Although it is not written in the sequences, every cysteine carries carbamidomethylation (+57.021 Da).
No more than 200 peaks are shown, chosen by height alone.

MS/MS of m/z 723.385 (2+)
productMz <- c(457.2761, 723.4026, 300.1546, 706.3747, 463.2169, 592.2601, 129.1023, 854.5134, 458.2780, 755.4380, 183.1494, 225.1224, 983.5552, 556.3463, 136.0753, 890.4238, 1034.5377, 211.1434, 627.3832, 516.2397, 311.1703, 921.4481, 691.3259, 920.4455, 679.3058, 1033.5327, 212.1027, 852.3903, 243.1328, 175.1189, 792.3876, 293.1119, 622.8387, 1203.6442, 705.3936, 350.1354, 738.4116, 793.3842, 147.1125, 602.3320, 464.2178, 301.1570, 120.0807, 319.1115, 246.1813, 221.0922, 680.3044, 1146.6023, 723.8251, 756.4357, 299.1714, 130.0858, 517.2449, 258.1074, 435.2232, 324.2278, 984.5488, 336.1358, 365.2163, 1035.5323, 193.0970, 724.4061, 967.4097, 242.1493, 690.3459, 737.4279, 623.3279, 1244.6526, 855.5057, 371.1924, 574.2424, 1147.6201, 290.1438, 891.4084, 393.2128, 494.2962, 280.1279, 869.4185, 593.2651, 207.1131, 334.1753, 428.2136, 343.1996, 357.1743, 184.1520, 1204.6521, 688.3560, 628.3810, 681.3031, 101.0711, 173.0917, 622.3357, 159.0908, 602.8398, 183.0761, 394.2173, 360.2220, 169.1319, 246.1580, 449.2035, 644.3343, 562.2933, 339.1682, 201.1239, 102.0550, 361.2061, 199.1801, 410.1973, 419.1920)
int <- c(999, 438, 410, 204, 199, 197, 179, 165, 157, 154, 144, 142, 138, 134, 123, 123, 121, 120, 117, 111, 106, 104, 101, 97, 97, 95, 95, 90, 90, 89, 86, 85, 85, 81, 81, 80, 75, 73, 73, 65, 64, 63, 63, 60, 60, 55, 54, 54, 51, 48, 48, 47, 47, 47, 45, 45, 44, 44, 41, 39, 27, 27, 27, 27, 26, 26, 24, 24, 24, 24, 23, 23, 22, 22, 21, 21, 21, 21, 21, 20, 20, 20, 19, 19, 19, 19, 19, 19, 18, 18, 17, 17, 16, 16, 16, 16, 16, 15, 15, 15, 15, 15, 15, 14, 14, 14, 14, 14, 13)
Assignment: [+42.0106]-SLGYEVQAVPNVK, probability 0.99
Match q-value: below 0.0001
Protein match: Cytosol aminopeptidase domain-containing protein (NEZAVI_LOCUS5219, A0A9P0H0V7)
Species: Nezara viridula
Neutral mass: 1444.755 Da
Stretches of unproven order: S1-L2
Identified fragments: {"101.0711": "Q immonium", "102.0550": "a1", "129.1023": "y1-H2O", "130.0858": "y1-NH3", "136.0753": "Y immonium", "147.1125": "y1", "193.0970": "int GY-CO", "212.1027": "int PN", "221.0922": "int GY", "225.1224": "b2-H2O", "243.1328": "b2", "246.1813": "y2", "293.1119": "int YE", "299.1714": "int VQA", "300.1546": "b3", "301.1570": "b3 iso1", "311.1703": "int VPN", "334.1753": "int LGY", "339.1682": "int EVQ-H2O", "343.1996": "y3-NH3", "350.1354": "int GYE", "357.1743": "int EVQ", "360.2220": "y3", "428.2136": "int EVQA", "435.2232": "a4", "449.2035": "int GYEV", "457.2761": "y4", "458.2780": "y4 iso1", "463.2169": "b4", "464.2178": "b4 iso1", "556.3463": "y5", "574.2424": "b5-H2O", "592.2601": "b5", "593.2651": "b5 iso1", "602.3320": "y11++", "627.3832": "y6", "628.3810": "y6 iso1", "691.3259": "b6", "738.4116": "y7-NH3", "755.4380": "y7", "756.4357": "y7 iso1", "854.5134": "y8", "890.4238": "b8", "983.5552": "y9", "1146.6023": "y10", "1203.6442": "y11", "1204.6521": "y11 iso1"}
Likely interfering peptide: EAPIIQLYPEDR (2+, m/z 722.38): y1 175.1189, y2 290.1438, y4 516.2397, y5 679.3058, y6 792.3876, y7 920.4455, y8 1033.5327

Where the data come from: The sample was obtained from Nezara viridula. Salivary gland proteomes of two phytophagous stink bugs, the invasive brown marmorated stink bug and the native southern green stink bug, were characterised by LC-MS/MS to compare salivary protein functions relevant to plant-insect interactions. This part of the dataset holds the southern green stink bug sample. Sample details: material: salivary glands; sex and stage: mature female; extract: soluble protein extract, trypsin digest. Proteins were subjected to digestion with trypsin. MS/MS acquired on Q Exactive Plus.